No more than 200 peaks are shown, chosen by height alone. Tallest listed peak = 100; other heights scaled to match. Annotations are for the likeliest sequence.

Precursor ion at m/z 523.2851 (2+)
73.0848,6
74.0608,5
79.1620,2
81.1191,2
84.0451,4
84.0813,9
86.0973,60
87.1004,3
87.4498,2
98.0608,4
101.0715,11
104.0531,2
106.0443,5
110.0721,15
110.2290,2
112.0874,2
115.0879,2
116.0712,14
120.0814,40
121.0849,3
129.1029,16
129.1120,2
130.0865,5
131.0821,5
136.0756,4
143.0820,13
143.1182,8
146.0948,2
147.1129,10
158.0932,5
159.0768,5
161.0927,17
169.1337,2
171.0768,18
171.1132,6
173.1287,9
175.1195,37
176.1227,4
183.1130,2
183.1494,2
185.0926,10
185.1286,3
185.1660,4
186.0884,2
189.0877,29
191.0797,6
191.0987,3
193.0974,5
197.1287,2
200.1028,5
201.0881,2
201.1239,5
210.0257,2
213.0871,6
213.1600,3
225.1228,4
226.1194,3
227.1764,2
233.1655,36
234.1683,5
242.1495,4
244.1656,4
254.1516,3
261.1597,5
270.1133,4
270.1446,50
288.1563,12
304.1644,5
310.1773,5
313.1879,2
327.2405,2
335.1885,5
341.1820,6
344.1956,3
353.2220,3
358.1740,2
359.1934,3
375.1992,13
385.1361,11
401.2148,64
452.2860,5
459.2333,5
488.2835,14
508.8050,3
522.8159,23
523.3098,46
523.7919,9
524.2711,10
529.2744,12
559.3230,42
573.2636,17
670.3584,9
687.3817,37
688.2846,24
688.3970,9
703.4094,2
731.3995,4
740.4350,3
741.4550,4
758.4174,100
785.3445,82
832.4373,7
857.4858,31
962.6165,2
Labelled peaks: y1 +R at 175.1195, y2 +E at 304.1644, y3 +A at 375.1992, y4 +L at 488.2835, y5 +A at 559.3230, y6 +Q at 687.3817, y6^2 at 344.1956, y7 +A at 758.4174, y8 +V at 857.4858, b2 +ST at 189.0877, b3 +V at 288.1563, b4 +A at 359.1934, y1-NH3 at 158.0932, y3-NH3 at 358.1740, y6-NH3 at 670.3584, y6-H2O^2 at 335.1885, b2-H2O at 171.0768, b3-H2O at 270.1446, b4-H2O at 341.1820, a2 at 161.0927, VA-CO internal at 143.1182, VA internal at 171.1132, TV-CO internal at 173.1287, TV-H2O internal at 183.1130, AL internal at 185.1286, AQ internal at 200.1028, AE internal at 201.0881, TV internal at 201.1239, QAL internal at 313.1879, Imm-T at 74.0608, Imm-E-H2O at 84.0451, Imm-L/I at 86.0973, Imm-Q at 101.0715, Imm-R-NH3 at 112.0874, Imm-L/I 13C at 87.1004, y1 13C at 176.1227
Candidates:
1. STVAQALAER	firm, 99%
Share of listed intensity explained: 47%
Bond coverage: 8 of 9
From protein: Chloramphenicol phosphotransferase-like protein (SRIMR7_35090, A0ABY3ZDB9)
Position in protein: 34-43
Organism: Streptomyces rimosus
Precursor neutral mass: 1044.556 Da
Order not shown by the fragments: S1-T2

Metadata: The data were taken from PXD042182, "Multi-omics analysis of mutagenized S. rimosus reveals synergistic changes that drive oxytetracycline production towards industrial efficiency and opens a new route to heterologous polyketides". Sample from Streptomyces rimosus subsp. rimosus. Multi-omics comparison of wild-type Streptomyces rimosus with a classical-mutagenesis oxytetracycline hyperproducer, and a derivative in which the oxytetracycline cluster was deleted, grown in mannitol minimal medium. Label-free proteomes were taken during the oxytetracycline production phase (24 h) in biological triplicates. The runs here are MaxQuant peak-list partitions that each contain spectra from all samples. Sample conditions: material: cells. The enzyme used for digestion was trypsin. Acquisition instrument: Q Exactive HF. Peaks come from MaxQuant's processed lists, in which most multiply charged fragments are given as 1+.